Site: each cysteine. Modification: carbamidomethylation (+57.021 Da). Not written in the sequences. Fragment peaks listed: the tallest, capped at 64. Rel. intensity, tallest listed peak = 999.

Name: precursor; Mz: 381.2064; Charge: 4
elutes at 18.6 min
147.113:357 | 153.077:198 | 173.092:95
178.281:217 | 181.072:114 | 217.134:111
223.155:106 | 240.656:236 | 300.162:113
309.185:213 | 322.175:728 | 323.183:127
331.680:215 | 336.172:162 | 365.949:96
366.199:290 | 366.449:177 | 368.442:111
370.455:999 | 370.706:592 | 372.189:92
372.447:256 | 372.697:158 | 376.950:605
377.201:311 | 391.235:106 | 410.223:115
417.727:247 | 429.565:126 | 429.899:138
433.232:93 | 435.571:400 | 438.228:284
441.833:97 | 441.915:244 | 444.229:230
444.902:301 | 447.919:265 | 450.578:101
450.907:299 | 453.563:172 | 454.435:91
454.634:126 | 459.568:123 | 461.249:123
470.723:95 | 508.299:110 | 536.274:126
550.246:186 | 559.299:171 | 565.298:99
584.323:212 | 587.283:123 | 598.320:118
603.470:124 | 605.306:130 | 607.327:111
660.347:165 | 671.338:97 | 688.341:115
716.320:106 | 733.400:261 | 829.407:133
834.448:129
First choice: (carb)-HIRTHTGERPFK
Match confidence: leaning
Neutral mass: 1520.796 Da
Annotated peaks: 147.113 is y(1) | 391.235 is y(3) | 733.400 is y(6) | 834.448 is y(7) | 417.727 is y(7)++ | 447.919 is y(11)+++ | 181.072 is b(1) | 433.232 is b(3)-NH3 | 671.338 is b(5)-NH3 | 336.172 is b(5)-NH3++ | 829.407 is b(7)-NH3 | 153.077 is a(1) | 376.950 is p-NH3++++ | 508.299 is internal-IRTH | 377.201 is p-NH3++++ 13C

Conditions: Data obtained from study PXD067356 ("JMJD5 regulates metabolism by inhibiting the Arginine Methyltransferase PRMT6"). Species listed for the study: Homo sapiens and Mus musculus. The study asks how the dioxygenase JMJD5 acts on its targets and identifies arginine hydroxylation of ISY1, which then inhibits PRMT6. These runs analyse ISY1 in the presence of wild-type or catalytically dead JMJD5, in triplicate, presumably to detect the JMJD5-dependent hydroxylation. Recorded for this sample: genotype: JMJD5 wild type. Digestion was done with trypsin. MS2 spectra: HCD, acquired on Orbitrap Fusion Lumos.